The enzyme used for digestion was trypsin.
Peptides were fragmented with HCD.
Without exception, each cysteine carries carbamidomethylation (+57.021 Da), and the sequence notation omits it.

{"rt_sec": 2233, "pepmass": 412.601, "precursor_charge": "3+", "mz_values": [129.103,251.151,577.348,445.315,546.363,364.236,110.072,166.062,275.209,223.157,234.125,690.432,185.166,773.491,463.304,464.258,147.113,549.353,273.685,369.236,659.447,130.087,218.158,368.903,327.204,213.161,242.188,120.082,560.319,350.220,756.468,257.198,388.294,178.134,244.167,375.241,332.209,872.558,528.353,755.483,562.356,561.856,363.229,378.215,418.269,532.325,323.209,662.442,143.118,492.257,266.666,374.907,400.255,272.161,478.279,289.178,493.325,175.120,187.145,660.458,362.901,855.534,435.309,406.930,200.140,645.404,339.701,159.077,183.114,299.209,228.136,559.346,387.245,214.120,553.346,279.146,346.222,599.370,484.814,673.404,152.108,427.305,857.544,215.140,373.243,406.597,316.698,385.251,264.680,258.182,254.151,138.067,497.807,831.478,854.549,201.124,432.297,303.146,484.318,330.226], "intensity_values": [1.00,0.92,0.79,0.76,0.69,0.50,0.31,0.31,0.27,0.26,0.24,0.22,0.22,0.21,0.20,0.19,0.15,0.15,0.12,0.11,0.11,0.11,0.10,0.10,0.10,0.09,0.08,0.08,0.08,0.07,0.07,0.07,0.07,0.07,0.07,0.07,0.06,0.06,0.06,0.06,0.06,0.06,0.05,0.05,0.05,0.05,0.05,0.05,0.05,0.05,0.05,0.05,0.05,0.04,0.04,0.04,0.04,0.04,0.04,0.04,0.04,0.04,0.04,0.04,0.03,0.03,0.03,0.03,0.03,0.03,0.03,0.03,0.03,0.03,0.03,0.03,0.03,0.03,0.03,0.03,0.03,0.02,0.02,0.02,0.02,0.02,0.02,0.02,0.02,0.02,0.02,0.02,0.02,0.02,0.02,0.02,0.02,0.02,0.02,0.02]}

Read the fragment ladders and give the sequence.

Since the precursor at m/z 412.601 has charge 3+, its neutral mass is 1234.781 Da.

The y series is read from the C-terminus and starts from water plus a proton (19.018):
y1 147.113: +128.095 = K
y2 275.209: +128.096 = K
y3 388.294: +113.085 = L/I
y4 445.315: +57.021 = G
y5 546.363: +101.048 = T
y6 659.447: +113.084 = L/I
y7 773.491: +114.044 = N
y8 872.558: +99.067 = V
Between the last y ion and the whole peptide (MH+): 363.23 = a gap (residues unknown)

We read the b series from the N-terminus, starting from a proton (1.007):
b2 251.151: +250.144 = a gap that fits H + L/I (order open)
b3 364.236: +113.085 = L/I
b4 463.304: +99.068 = V
b5 577.348: +114.044 = N
b6 690.432: +113.084 = L/I

Putting the steps together: <gap 250.144>LVNLTGLKK. This is not a full sequence. I and L are not distinguished.

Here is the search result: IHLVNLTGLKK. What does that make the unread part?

Gap 250.144 -> IH (250.143)
The whole peptide comes to 1234.776 Da, against 1234.781 measured.

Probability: 99%
Peak assignments: 129.10: y1-H2O, 251.15: b2, 577.35: b5, 445.32: y4, 546.36: y5, 364.24: b3, 110.07: imm H, 275.21: y2, 690.43: b6, 185.17: internal LV-CO, 773.49: y7, 463.30: b4, 147.11: y1, 549.35: a5, 273.69: y5^2, 659.45: y6, 130.09: y1-NH3, 327.20: internal LVN, 213.16: internal LV, 242.19: internal LK, 560.32: b5-NH3, 350.22: internal HLV, 756.47: y7-NH3, 257.20: y2-H2O, 388.29: y3, 872.56: y8, 528.35: y5-H2O, 755.48: y7-H2O, 562.36: y10^2 13C, 561.86: y10^2, 662.44: a6, 374.91: y10^3, 400.26: internal TGLK, 272.16: internal LTG, 289.18: b5^2, 493.33: y9^2, 187.15: internal LT-CO, 855.53: y8-NH3, 435.31: a4, 200.14: internal NL-CO, 159.08: internal TG, 299.21: internal GLK, 228.14: internal NL, 387.25: y7^2, 214.12: internal VN, 553.35: y10-NH3^2, 346.22: b3-H2O, 484.81: y9-NH3^2, 673.40: b6-NH3, 427.31: y4-H2O, 215.14: internal LT, 406.60: prec-H2O^3, 264.68: y5-H2O^2, 258.18: y2-NH3, 254.15: internal LTG-H2O, 831.48: b8-NH3, 854.55: y8-H2O, 484.32: y9-H2O^2, 330.23: y6^2